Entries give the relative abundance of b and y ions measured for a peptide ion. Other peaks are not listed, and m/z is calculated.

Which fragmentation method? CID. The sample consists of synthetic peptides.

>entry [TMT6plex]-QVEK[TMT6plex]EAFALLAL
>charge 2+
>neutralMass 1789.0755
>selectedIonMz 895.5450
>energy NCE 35
mz,relative abundance,Annotation
1474.87,1,b9
1361.78,2,b8
1290.75,2,b7
1204.75,1,y9
1143.68,2,b6
1072.64,1,b5
830.00,56,b11 2+
794.48,93,b10 2+
737.94,100,b9 2+
716.93,1,y11 2+
681.40,51,b8 2+
667.40,2,y10 2+
645.88,15,b7 2+
586.34,3,b3
572.34,5,b6 2+
358.23,1,b1
$$$$

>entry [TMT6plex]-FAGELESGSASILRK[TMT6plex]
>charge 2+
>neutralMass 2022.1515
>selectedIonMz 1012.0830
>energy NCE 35
mz,relative abundance,Annotation
1647.89,75,b14
1646.93,18,y14
1575.89,18,y13
1518.87,4,y12
1491.79,5,b13
1389.83,32,y11
1378.71,5,b12
1276.74,42,y10
1265.62,8,b11
1178.59,14,b10
1147.70,81,y9
1107.55,14,b9
1060.67,30,y8
1020.52,7,b8
963.50,30,b7
916.61,16,y6
876.47,100,b6
845.58,29,y5
824.45,86,b14 2+
823.97,4,y14 2+
788.45,8,y13 2+
759.94,11,y12 2+
758.54,12,y4
747.42,40,b5
695.42,37,y11 2+
645.46,14,y3
638.87,4,y10 2+
634.34,93,b4
574.35,26,y9 2+
532.38,16,y2
530.84,3,y8 2+
505.30,26,b3
502.33,4,y7 2+
448.28,37,b2
377.24,55,b1
376.28,49,y1
$$$$

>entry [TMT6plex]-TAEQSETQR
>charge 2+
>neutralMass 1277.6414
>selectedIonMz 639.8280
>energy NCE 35
mz,relative abundance,Annotation
1104.54,34,b8
976.48,24,b7
948.44,53,y8
877.40,29,y7
875.43,100,b6
748.36,47,y6
746.39,29,b5
659.36,42,b4
620.30,20,y5
533.27,8,y4
531.30,67,b3
474.72,3,y8 2+
404.23,63,y3
402.26,23,b2
374.68,5,y6 2+
331.22,20,b1
303.18,13,y2
$$$$

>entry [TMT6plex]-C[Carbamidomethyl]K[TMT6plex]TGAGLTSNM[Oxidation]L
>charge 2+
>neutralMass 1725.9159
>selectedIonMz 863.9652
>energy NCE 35
mz,relative abundance,Annotation
1247.72,22,b8
1146.67,33,b7
1033.59,11,b6
976.57,22,b5
848.51,11,b3
798.42,89,b11 2+
747.46,11,b2
724.90,100,b10 2+
667.88,22,b9 2+
624.36,44,b8 2+
573.84,33,b7 2+
517.30,11,b6 2+
$$$$

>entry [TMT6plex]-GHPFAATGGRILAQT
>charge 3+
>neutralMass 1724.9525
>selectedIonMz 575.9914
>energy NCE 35
mz,relative abundance,Annotation
1058.60,4,y11
987.56,5,y10
916.52,8,y9
815.47,11,y8
803.95,29,b14 2+
758.45,5,y7
739.93,67,b13 2+
704.41,100,b12 2+
668.37,2,b4
651.86,11,y13 2+
647.86,6,b11 2+
591.32,4,b10 2+
529.80,1,y11 2+
521.30,3,b3
513.27,3,b9 2+
484.76,6,b8 2+
456.25,12,b7 2+
432.25,2,y4
424.25,19,b2
405.73,22,b6 2+
370.21,24,b5 2+
334.69,15,b4 2+
319.16,6,y3
248.12,3,y2
212.63,2,b2 2+
$$$$

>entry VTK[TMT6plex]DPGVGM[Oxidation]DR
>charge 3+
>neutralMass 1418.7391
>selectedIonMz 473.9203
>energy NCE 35
mz,relative abundance,Annotation
862.37,1,y8
747.35,25,y7
673.41,41,b4
660.84,8,y10 2+
650.29,11,y6
623.32,5,b10 2+
610.32,18,y9 2+
593.27,6,y5
565.81,1,b9 2+
558.38,4,b3
494.20,31,y4
492.29,2,b8 2+
463.78,36,b7 2+
437.18,3,y3
431.69,6,y8 2+
414.24,15,b6 2+
385.73,9,b5 2+
374.18,100,y7 2+
337.21,23,b4 2+
297.14,1,y5 2+
290.15,1,y2
201.12,4,b2
175.12,4,y1
$$$$